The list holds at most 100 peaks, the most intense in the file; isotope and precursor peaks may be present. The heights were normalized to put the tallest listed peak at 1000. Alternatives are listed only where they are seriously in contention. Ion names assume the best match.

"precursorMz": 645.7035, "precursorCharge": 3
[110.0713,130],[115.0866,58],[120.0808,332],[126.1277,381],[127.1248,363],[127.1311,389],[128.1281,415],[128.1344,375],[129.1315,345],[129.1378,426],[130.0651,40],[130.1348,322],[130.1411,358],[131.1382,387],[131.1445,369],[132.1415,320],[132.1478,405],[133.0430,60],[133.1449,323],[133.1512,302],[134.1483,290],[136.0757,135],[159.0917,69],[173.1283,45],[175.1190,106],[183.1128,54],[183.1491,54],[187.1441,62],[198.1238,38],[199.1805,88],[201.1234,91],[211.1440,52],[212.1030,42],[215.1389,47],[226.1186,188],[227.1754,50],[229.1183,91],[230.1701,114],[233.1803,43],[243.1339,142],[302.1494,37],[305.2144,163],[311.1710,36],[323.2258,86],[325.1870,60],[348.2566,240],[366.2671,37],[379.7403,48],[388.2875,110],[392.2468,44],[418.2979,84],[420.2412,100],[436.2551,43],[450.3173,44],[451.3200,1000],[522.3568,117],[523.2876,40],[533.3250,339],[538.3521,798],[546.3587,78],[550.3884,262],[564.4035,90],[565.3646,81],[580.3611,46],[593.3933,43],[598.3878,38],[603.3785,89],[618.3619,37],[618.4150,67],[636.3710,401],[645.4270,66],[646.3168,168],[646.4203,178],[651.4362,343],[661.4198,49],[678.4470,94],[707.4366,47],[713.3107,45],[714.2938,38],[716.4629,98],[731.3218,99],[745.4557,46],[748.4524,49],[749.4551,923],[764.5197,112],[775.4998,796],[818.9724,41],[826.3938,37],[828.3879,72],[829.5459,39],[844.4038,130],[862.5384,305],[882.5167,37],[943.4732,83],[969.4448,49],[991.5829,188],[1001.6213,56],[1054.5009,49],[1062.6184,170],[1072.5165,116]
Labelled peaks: 451.3200 (y1 +K[TMTpro]) | 538.3521 (y2 +S) | 651.4362 (y3 +L) | 764.5197 (y4 +L) | 546.3587 (y7(2+) +VEV) | 201.1234 (b2 +LS) | 731.3218 (b7) | 844.4038 (b8 +I) | 943.4732 (b9 +V) | 1072.5165 (b10 +E) | 183.1128 (b2-H2O) | 713.3107 (b7-H2O) | 714.2938 (b7-NH3) | 826.3938 (b8-H2O) | 1054.5009 (b10-H2O) | 173.1283 (a2) | 305.2144 (whole tag) | 126.1277 (tag reporter) | 127.1248 (tag reporter) | 127.1311 (tag reporter) | 128.1281 (tag reporter) | 128.1344 (tag reporter) | 129.1315 (tag reporter) | 129.1378 (tag reporter) | 130.1348 (tag reporter) | 130.1411 (tag reporter) | 131.1382 (tag reporter) | 131.1445 (tag reporter) | 132.1415 (tag reporter) | 132.1478 (tag reporter) | 133.1449 (tag reporter) | 133.1512 (tag reporter) | 134.1483 (tag reporter)
Proposed peptide: LSTANDEIVEVLLSK[TMTpro] (0.99)
Modified residues: a TMTpro tag on K15; Calculated monoisotopic mass: 1934.0897 Da; Precursor mass error: -0.5 ppm; Intensity explained: 53%; Backbone bonds with an ion: 9 of 14; From protein: Regulator of MON1-CCZ1 complex (Rmc1, Q5PPI8); Position in protein: 558-572; Taxon: Rattus norvegicus; Order taken from the database: L1-S2, T3-E7

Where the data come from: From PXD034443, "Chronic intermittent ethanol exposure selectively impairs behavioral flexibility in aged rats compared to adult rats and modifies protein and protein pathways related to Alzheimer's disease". Species of origin: Rattus norvegicus. Sample conditions: material: hippocampus; time: young adult (8 weeks old at start); tmt mix: ethanol gavage and water gavage rats; fraction: 20. Proteolytic enzyme: trypsin. Instrument for these spectra: Q Exactive HF.